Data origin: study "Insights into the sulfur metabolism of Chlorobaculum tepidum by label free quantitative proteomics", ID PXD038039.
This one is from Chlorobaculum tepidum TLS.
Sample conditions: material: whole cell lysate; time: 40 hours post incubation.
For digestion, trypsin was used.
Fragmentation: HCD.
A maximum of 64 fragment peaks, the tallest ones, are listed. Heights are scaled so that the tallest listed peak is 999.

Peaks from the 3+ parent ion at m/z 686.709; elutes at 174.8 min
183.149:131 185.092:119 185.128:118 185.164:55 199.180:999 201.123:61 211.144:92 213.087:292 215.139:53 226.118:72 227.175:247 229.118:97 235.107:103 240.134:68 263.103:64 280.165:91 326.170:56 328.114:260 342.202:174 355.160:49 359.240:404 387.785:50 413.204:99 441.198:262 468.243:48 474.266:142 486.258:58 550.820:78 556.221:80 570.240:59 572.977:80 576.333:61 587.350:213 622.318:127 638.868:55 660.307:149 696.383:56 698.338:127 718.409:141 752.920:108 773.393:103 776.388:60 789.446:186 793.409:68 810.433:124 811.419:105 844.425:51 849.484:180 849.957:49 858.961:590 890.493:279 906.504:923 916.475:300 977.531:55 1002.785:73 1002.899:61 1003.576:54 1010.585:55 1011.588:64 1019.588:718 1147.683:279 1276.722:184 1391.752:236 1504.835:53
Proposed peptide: LIDPDIDEKLGYVLDAIR
Probability correct: 0.99
Alternatives: nothing close
Mods: none
Formula: C93H152N22O30
Calculated mass: 2057.1045 Da
Matched intensity: 73%
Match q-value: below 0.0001
Species: Chlorobaculum tepidum
Neutral mass: 2057.105 Da
Marked peaks:
- 185.092: int DP-CO
- 185.128: int AI
- 199.180: a2
- 201.123: int ID-CO
- 213.087: int DP
- 227.175: b2
- 229.118: int ID
- 326.170: int IDP
- 328.114: int DPD
- 342.202: b3
- 359.240: y3
- 441.198: int IDPD
- 474.266: y4
- 486.258: int IDEK
- 570.240: int PDIDE
- 572.977: y15³⁺
- 587.350: y5
- 638.868: y11²⁺
- 696.383: y12²⁺
- 698.338: int PDIDEK
- 752.920: y13²⁺
- 810.433: y14²⁺
- 849.484: y7
- 849.957: y15-H2O²⁺
- 858.961: y15²⁺
- 906.504: y8
- 916.475: y16²⁺
- 1019.588: y9
- 1147.683: y10
- 1276.722: y11
- 1391.752: y12
- 1504.835: y13